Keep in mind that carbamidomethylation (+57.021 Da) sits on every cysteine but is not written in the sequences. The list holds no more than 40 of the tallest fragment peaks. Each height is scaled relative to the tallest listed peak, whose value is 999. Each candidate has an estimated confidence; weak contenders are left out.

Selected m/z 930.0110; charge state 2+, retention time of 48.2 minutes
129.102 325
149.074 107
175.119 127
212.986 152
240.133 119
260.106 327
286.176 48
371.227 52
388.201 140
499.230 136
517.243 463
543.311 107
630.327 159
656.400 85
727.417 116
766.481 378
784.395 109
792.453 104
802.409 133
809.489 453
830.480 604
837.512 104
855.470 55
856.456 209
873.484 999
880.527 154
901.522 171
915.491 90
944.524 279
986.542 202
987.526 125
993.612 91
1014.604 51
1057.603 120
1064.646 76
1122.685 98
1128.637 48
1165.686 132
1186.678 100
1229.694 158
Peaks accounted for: 129.10 (y1-H2O); 260.11 (b2); 286.18 (int ITA); 371.23 (int KEI); 388.20 (b3); 499.23 (b4-H2O); 517.24 (b4); 630.33 (b5); 727.42 (y13-H2O^2); 784.40 (b7-H2O); 802.41 (b7); 809.49 (y7-CH4SO); 855.47 (y7-H2O); 856.46 (y7-NH3); 873.48 (y7); 880.53 (y8-CH4SO); 915.49 (b8); 944.52 (y8); 986.54 (b9); 993.61 (y9-CH4SO); 1057.60 (y9); 1064.65 (y10-CH4SO); 1128.64 (y10); 1165.69 (y11-CH4SO); 1229.69 (y11)
Peptide: MQKEITALAPPTM(+15.99)K(+43.01)IK
Match confidence: 85%
Not ruled out: none
PTMs: oxidation on M13 and carbamylation on K14; Chemical formula: C81H143N21O24S2; Monoisotopic mass: 1858.0056 Da; Share of listed intensity explained: 68%; Residues the ladder does not order: M1-Q2, P10-K16

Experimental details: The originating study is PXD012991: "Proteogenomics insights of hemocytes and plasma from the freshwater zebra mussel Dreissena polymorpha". The biological material was derived from Dreissena polymorpha. The digest was prepared with trypsin. For these measurements the instrument was Q Exactive.